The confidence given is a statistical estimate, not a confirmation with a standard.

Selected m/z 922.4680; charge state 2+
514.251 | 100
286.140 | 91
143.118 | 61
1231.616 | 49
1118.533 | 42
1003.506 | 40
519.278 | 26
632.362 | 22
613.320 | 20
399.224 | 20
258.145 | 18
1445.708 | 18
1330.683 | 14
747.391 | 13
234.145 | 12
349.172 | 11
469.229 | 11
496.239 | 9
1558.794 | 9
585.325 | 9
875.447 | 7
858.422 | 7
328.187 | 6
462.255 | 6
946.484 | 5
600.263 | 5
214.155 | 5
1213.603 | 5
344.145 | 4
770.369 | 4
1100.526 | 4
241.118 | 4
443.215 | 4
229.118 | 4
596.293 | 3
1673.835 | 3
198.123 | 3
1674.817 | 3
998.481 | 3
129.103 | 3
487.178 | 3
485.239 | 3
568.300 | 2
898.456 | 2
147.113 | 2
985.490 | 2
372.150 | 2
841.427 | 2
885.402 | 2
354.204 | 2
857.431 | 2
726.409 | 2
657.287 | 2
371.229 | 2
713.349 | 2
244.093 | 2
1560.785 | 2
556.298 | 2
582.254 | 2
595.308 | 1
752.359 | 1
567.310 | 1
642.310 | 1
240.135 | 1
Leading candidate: [Carbamidomethyl]-LDLDVLDGAQDLGLDSK - likely; else LD[Carbamidomethyl]LDVLDGAQDLGLDSK - long shot
The fragments leave the site open.
Measured neutral mass: 1842.921 Da
Assigned peaks (best match):
129.103	y_1-H2O
143.118	a_1
147.113	y_1
229.118	internal DL
234.145	y_2
244.093	internal QD
258.145	a_2
286.140	b_2
328.187	internal LDV
344.145	internal DLD
349.172	y_3
371.229	a_3
372.150	internal DGAQ
399.224	b_3
443.215	internal DLDV
462.255	y_4
496.239	b_4-H2O
514.251	b_4
519.278	y_5
585.325	a_5
595.308	b_5-H2O
613.320	b_5
632.362	y_6
726.409	b_6
747.391	y_7
841.427	b_7
857.431	y_8-H2O
858.422	y_8-NH3
875.447	y_8
898.456	b_8
946.484	y_9
985.490	y_10-H2O
1003.506	y_10
1100.526	y_11-H2O
1118.533	y_11
1213.603	y_12-H2O
1231.616	y_12
1330.683	y_13
1445.708	y_14
1558.794	y_15
1673.835	y_16

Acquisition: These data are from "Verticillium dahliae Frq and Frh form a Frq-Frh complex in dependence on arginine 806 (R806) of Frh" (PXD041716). The sample was obtained from Verticillium dahliae JR2. Sample conditions: strain: JR2; material: mycelium; medium: simulated xylem medium; time: 2 days; extract: GFP pull-down eluate. Peptides were generated by digestion with trypsin. The spectra were recorded on Q Exactive HF. Note that fragments of known charge are reported as if singly charged.